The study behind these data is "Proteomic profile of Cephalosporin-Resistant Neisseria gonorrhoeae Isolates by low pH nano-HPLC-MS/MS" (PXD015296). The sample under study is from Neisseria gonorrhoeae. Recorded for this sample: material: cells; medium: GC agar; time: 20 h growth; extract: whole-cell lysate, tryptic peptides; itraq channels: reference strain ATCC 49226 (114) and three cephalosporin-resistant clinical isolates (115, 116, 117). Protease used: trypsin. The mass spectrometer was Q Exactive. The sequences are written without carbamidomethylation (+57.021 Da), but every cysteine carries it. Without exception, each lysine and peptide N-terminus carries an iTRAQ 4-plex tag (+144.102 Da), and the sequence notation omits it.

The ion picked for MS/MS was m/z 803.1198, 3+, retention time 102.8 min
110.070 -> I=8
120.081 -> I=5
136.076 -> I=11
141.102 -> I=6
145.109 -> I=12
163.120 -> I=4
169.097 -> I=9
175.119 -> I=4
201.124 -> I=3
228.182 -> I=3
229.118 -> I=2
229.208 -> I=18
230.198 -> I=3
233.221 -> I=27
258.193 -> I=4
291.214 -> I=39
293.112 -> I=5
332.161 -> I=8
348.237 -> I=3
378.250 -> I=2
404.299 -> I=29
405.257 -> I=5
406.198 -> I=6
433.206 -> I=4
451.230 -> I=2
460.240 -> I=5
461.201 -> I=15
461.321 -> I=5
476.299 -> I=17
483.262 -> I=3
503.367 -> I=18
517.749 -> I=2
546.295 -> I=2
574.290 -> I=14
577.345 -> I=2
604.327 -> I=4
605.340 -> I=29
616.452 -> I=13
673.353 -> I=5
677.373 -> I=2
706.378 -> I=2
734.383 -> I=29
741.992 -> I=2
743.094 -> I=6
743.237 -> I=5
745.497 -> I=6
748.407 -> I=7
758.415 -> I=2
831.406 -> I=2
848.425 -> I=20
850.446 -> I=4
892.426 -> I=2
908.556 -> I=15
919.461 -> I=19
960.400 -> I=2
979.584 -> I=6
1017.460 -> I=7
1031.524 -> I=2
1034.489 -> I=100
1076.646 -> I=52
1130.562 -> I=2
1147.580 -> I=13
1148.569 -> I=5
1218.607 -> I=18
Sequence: LFAEENADLALPAYELVLK
ID confidence: very high, 99%
Modified residues: only the fixed ones
Calculated monoisotopic mass: 2406.3290 Da
Intensity explained: 80%
Cleavages seen: 18 of 18
Taxon: Neisseria gonorrhoeae
Fragment matches:
ion	m/z
b8	1034.489
y8	1076.646
y1	291.214
y2	404.299
b5	734.383
b4	605.340
b6	848.425
b7	919.461
y3	503.367
b10	1218.607
b3	476.299
int(PAYE)	461.201
y6	908.556
int(PAYEL)	574.290
y4	616.452
b9	1147.580
cleaved tag	145.109
immonium Y	136.076
int(PA)	169.097
int(PAY)	332.161
b8-17	1017.460
y5	745.497
int(PA-28)	141.102
y7	979.584
int(YEL)	406.198
int(YE)	293.112
b2	405.257
immonium F	120.081
int(PAYELV)	673.353
b1	258.193
int(DL-28)	201.124
a1	230.198
int(DL)	229.118
b6-17	831.406
a4	577.345